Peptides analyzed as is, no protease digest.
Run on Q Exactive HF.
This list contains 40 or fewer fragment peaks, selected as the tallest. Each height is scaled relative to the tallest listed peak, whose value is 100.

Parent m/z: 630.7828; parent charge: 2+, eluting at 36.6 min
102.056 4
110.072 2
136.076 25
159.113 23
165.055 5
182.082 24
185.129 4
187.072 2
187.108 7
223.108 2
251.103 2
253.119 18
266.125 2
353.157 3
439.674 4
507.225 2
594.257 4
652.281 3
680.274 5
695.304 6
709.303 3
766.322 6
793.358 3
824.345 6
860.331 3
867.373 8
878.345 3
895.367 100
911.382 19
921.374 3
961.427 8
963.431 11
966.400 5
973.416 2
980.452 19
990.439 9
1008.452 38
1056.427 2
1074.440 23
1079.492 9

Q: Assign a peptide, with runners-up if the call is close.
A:
* SQHQGGGGGELAY (99%)

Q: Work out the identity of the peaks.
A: 102.056: immonium E, 110.072: immonium H, 136.076: immonium Y, 182.082: y1, 185.129: LA internal, 187.072: GE internal, 253.119: y2, 266.125: QH internal, 353.157: b3, 439.674: b10-NH3++, 652.281: b7, 709.303: b8, 766.322: b9, 867.373: a10, 878.345: b10-NH3, 895.367: b10, 980.452: a11, 990.439: b11-H2O, 1008.452: b11, 1079.492: b12
Probable second peptide in the scan: SVYSETSNMDK (2+, m/z 630.78): 187.108: b2, 507.225: y4, 594.257: y5, 695.304: y6, 824.345: y7, 911.382: y8, 1074.440: y9